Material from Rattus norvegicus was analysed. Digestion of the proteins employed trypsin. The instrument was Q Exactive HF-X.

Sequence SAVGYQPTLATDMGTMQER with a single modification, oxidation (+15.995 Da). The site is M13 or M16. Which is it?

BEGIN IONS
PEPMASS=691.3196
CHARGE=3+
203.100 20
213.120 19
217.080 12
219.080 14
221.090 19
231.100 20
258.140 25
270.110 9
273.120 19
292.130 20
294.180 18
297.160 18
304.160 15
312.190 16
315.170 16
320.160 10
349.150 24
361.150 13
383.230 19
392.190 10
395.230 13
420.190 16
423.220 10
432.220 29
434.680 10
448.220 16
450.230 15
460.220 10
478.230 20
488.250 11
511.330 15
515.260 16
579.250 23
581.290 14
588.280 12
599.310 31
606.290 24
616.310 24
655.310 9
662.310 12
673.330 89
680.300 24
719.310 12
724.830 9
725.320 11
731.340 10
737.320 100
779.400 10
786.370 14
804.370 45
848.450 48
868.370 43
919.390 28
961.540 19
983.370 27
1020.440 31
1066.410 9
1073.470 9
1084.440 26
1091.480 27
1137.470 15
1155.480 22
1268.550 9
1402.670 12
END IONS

The modification is located at M16, i.e. SAVGYQPTLATDMGTM[Oxidation]QER. Modification at M16 explains y4 at 579.250, y5 at 680.300 and y6 at 737.320; modification at M13 does not.

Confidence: near certain, 99%
What each peak is: 304.160 = y2 | 432.220 = y3 | 579.250 = y4 | 680.300 = y5 | 737.320 = y6 | 868.370 = y7 | 434.680 = y7²⁺ | 1084.440 = y9 | 1155.480 = y10 | 1268.550 = y11 | 662.310 = y18³⁺ | 258.140 = b3 | 315.170 = b4 | 478.230 = b5 | 606.290 = b6 | 515.260 = y4-CH4SO | 719.310 = y6-H2O | 804.370 = y7-CH4SO | 919.390 = y8-CH4SO | 1020.440 = y9-CH4SO | 1066.410 = y9-H2O | 1091.480 = y10-CH4SO | 1137.470 = y10-H2O | 724.830 = y13-H2O²⁺ | 725.320 = y13-NH3²⁺ | 297.160 = b4-H2O | 460.220 = b5-H2O | 588.280 = b6-H2O | 786.370 = b8-H2O | 450.230 = a5 | 294.180 = internal PTL-H2O | 312.190 = internal PTL | 320.160 = internal VGY | 349.150 = internal GYQ | 383.230 = internal PTLA | 448.220 = internal VGYQ